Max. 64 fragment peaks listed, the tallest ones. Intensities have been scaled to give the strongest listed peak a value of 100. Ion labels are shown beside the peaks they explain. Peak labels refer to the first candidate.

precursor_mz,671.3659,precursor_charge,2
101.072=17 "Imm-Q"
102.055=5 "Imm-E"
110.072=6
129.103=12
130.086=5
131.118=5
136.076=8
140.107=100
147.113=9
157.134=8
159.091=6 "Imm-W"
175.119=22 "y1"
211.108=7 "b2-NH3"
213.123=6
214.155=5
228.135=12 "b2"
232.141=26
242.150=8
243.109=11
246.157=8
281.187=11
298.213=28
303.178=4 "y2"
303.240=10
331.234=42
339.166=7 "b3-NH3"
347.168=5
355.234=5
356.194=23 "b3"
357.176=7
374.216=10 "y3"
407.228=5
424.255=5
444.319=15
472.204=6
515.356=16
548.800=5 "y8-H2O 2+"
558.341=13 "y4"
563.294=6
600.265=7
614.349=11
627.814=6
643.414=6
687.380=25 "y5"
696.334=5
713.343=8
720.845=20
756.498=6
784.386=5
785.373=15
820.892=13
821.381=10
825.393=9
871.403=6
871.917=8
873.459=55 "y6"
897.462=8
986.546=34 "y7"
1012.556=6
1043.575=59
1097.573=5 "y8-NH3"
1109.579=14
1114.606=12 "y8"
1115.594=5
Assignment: LNQLWEK(+56.03)AQR 90%
Monoisotopic mass: 1340.7201 Da | Explained intensity: 30% | Cleavages seen: 8 of 9

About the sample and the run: The material is from Homo sapiens. Experimental condition: strain: U2OS; material: cells (histone gel bands from total extract). Cleaved with trypsin. Note that the data were acquired on Q Exactive HF with HCD fragmentation.